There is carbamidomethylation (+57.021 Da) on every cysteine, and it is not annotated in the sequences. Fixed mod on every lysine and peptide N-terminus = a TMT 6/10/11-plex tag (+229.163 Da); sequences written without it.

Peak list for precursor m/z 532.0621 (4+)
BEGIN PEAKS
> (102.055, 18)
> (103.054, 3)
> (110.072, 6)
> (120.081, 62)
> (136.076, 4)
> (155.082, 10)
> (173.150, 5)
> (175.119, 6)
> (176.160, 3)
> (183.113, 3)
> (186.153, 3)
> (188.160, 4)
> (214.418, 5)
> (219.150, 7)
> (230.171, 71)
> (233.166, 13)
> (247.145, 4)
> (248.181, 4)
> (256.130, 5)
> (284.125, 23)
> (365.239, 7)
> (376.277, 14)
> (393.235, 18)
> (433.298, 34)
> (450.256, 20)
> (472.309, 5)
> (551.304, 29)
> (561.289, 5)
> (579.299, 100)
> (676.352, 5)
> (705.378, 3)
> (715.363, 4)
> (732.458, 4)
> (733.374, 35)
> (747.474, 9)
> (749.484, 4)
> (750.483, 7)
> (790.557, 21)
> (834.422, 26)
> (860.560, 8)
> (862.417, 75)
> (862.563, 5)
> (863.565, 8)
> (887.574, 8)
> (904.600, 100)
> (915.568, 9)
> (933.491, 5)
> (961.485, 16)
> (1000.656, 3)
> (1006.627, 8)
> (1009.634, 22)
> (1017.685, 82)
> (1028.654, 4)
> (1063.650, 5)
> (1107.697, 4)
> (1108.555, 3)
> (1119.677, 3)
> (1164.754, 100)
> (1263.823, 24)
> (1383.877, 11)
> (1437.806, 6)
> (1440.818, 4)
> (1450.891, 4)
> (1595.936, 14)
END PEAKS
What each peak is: y6 (1164.754) | b3 (579.299) | y4 (904.600) | y5 (1017.685) | b6 (862.417) | intact tag (230.171) | Imm-F (120.081) | b5 (733.374) | y2 (433.298) | a3 (551.304) | a6 (834.422) | y7 (1263.823) | int(GEP) (284.125) | y3 (790.557) | b2 (450.256) | Imm-E (102.055) | b1 (393.235) | b7 (961.485) | y1 (376.277) | int(PG) (155.082) | y4-NH3 (887.574) | a1 (365.239) | int(VF-CO) (219.150) | b3-H2O (561.289) | a7 (933.491) | int(NK) (472.309) | b4 (676.352) | int(FINK) (732.458) | int(VF) (247.145) | b5-H2O (715.363) | Imm-Y (136.076) | b8 (1108.555) | a5 (705.378) | y5-NH3 (1000.656)
Possible identities:
* YGEPGEVFINKGK, high
PTMs: only the fixed ones
Elemental formula: C90[13C]12H160N19[15N]3O26
Calculated monoisotopic mass: 2124.2188 Da
Share of listed intensity explained: 83%
Backbone bonds with an ion: 12 of 12
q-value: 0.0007
From protein: Splicing factor, proline- and glutamine-rich (SFPQ, P23246)
Neutral mass: 2124.219 Da

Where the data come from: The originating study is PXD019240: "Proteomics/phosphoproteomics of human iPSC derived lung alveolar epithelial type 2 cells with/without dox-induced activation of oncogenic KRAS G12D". The sample was sourced from Homo sapiens. Sample conditions: strain: iPSC line with NKX2-1 GFP and SFTPC tdTomato reporters; material: iPSC-derived alveolar epithelial type 2 cells; genotype: doxycycline-inducible KRAS G12D in AAVS1; extract: whole proteome; tmt mix: doxycycline vs vehicle. The peptides result from digestion with trypsin. Acquisition was done on Q Exactive HF-X. Note that fragments of known charge are reported as if singly charged.